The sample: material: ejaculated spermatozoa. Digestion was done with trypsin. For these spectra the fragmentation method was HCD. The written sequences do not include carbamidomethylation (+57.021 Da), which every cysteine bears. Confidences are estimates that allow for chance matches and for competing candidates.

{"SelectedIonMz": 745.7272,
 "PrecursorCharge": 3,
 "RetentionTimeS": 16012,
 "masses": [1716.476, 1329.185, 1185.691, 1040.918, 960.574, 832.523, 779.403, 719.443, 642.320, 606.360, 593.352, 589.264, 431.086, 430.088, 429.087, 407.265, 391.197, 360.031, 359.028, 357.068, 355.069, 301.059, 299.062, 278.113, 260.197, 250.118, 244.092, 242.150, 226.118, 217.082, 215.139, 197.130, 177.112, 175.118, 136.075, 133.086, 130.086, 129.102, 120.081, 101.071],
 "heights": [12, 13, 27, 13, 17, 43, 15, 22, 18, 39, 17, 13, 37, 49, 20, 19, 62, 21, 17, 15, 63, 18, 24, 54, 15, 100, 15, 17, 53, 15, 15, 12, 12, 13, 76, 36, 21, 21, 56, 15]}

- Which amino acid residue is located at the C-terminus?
  Lysine, written K.

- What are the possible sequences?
  1. NYISEIQDSPQQLLQAFLK (99%)

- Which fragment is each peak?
  y2 +LK 260.197; y3 +F 407.265; y5 +QA 606.360; y6 +L 719.443; y7 +L 832.523; y10 +PQQ 1185.691; y10++ 593.352; b2 +NY 278.113; b3 +I 391.197; y1-H2O 129.102; y1-NH3 130.086; b5-H2O 589.264; a2 250.118; int(SE) 217.082; int(PQ) 226.118; int(IQ) 242.150; int(QD) 244.092; imm(Q) 101.071; imm(F) 120.081; imm(Y) 136.075